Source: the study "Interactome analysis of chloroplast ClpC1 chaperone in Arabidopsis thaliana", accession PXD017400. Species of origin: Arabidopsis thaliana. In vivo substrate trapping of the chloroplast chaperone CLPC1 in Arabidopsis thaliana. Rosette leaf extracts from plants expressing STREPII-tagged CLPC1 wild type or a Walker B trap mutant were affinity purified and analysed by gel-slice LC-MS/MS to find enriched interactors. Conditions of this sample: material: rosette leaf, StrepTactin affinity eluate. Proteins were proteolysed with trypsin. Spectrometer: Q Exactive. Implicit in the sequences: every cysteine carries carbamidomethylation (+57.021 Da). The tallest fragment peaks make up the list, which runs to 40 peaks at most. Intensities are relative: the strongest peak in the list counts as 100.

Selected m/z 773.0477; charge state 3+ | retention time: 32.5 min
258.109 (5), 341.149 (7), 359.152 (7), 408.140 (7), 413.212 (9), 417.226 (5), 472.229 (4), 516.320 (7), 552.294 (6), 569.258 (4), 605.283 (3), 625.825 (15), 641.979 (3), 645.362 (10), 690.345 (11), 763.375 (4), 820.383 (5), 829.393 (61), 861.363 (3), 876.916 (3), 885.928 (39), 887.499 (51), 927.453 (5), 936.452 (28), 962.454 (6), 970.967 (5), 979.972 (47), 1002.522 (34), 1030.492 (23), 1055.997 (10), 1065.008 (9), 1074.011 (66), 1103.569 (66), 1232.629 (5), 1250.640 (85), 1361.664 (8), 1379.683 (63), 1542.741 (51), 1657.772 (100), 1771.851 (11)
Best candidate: AVSTSTIDYEFTDGGKEVELR 0.99
Mods: none
Elemental formula: C100H157N25O38
Error: +3.9 ppm
Share of listed intensity explained: 91%
Measured neutral mass: 2316.121 Da
Termini: one end was not made by the enzyme
Assigned peaks: internal DYE = 408.140, y4 = 516.320, y10++ = 552.294, y11++ = 625.825, y5 = 645.362, y12++ = 690.345, y13-NH3++ = 763.375, y14-H2O++ = 820.383, y14++ = 829.393, y15-H2O++ = 876.916, y15++ = 885.928, y8 = 887.499, y16-H2O++ = 927.453, y16++ = 936.452, y17-H2O++ = 970.967, y17++ = 979.972, y9 = 1002.522, y18++ = 1030.492, y19-H2O++ = 1065.008, y19++ = 1074.011, y10 = 1103.569, y11-H2O = 1232.629, y11 = 1250.640, y12-H2O = 1361.664, y12 = 1379.683, y13 = 1542.741, y14 = 1657.772